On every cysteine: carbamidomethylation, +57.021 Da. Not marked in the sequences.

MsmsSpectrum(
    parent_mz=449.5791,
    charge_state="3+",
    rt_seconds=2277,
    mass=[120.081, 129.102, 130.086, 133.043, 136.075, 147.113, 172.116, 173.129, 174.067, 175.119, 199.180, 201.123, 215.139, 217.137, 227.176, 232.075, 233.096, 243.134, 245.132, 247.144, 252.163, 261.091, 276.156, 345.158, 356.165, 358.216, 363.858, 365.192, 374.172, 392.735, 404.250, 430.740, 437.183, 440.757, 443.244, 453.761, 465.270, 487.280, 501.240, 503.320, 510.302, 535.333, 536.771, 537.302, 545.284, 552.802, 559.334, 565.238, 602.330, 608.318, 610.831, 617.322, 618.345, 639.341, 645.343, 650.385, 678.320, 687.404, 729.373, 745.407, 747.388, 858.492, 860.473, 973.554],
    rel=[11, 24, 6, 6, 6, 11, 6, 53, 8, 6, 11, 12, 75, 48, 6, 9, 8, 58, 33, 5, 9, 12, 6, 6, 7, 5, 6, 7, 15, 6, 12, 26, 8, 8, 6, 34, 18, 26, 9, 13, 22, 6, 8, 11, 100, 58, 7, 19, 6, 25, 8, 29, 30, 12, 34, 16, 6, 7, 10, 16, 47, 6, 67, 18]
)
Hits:
* LEMLLEDVKEK - 0.99
Elemental formula: C59H103N13O20S
Backbone bonds with an ion: 10 of 10
Precursor neutral mass: 1345.715 Da
Ions assigned: y1-18 at 129.102; y1-17 at 130.086; y1 at 147.113; LL-28 internal at 199.180; a2 at 215.139; ML-28 internal at 217.137; LL internal at 227.176; EM-28 internal at 233.096; b2 at 243.134; ML internal at 245.132; y4^2 at 252.163; EM internal at 261.091; y2 at 276.156; b3-18 at 356.165; MLL internal at 358.216; y6-18^2 at 365.192; b3 at 374.172; y3 at 404.250; y7^2 at 430.740; y8^2 at 487.280; y4 at 503.320; y9^2 at 552.802; y10-18^2 at 608.318; y10^2 at 617.322; y5 at 618.345; y6 at 747.388; y7 at 860.473; y8 at 973.554

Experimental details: Sample details: run type: standard. Ion dissociation was performed by HCD. Origin: chemical peptide synthesis.